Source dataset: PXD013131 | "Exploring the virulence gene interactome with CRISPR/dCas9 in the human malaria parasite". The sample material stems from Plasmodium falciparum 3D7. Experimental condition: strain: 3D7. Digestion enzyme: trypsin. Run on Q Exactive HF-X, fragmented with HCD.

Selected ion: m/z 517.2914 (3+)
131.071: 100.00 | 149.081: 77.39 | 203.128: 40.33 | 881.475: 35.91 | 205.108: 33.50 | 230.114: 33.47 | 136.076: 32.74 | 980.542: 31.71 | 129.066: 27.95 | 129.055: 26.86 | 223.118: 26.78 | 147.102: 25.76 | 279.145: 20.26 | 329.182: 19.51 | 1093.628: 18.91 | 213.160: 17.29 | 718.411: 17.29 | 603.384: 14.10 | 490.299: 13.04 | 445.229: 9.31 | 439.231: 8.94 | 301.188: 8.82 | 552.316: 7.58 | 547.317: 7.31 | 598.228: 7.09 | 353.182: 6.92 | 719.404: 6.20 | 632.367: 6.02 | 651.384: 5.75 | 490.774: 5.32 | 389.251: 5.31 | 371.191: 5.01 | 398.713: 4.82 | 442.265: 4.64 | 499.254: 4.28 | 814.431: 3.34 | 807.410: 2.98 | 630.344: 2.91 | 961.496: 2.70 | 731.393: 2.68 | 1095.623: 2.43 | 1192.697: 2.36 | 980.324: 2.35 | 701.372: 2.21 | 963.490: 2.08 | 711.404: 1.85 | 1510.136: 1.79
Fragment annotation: y3 +NKK (389.251) | y4 +T (490.299) | y5 +I (603.384) | y6 +D (718.411) | y7 +Y (881.475) | y8 +V (980.542) | y8 2+ (490.774) | y9 +I (1093.628) | y9 2+ (547.317) | y10 +V (1192.697) | y11 2+ +A (632.367) | y13 2+ +SA (711.404) | b2 +GA (129.066) | b6-H2O (439.231) | b7-H2O (552.316) | b8-H2O (651.384) | int ASA (230.114) | int ITN (329.182) | immonium Y (136.076)
Suggested sequence: GASAAVIVYDITNKK
Est. probability: 0.99
Next best: none close
Calculated monoisotopic mass: 1548.8512 Da
Error: +0.8 ppm
Intensity explained: 40%
Backbone bonds with an ion: 10 of 14
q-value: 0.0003
Protein match: Ras-related protein Rab-5C (PF3D7_0106800, Q8I274)
Protein's organism: Plasmodium falciparum
Order not fixed by the main ion series: G1-A2, S3-A4, N13-K15